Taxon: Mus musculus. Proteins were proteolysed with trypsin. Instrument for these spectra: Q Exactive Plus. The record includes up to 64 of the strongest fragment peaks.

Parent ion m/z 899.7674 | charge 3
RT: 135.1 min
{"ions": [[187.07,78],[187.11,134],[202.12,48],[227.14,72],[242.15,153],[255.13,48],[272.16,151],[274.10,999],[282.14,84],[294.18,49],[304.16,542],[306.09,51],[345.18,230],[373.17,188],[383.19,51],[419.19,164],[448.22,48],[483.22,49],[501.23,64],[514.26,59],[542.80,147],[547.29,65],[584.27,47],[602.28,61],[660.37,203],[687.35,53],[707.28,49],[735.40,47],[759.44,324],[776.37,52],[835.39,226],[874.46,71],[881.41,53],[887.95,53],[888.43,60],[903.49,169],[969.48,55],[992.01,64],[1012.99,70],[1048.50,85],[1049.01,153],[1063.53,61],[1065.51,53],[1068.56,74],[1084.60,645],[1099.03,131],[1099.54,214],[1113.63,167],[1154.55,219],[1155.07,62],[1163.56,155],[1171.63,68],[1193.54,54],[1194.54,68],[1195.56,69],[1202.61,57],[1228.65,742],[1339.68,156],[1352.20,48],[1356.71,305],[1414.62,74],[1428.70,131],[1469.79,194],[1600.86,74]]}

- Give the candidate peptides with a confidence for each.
    TGDVQTASYC[Propionamide]MLQGSPLDVLKDER 90%

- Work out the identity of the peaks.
  304.16: y2 | 419.19: y3 | 547.29: y4 | 660.37: y5 | 759.44: y6 | 874.46: y7 | 1084.60: y9 | 542.80: y9++ | 1171.63: y10 | 1228.65: y11 | 1356.71: y12 | 1469.79: y13 | 735.40: y13++ | 1600.86: y14 | 887.95: y15++ | 969.48: y16++ | 1012.99: y17++ | 1048.50: y18++ | 1099.03: y19++ | 274.10: b3 | 373.17: b4 | 501.23: b5 | 602.28: b6 | 1339.68: y12-NH3 | 1154.55: y20-NH3++ | 483.22: b5-H2O | 584.27: b6-H2O | 345.18: a4 | 242.15: int(LQ) | 306.09: int(C[Propionamide]M) | 1099.54: y19++ 13C

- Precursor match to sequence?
  +0.7 ppm, based on a calculated m/z of 899.7668.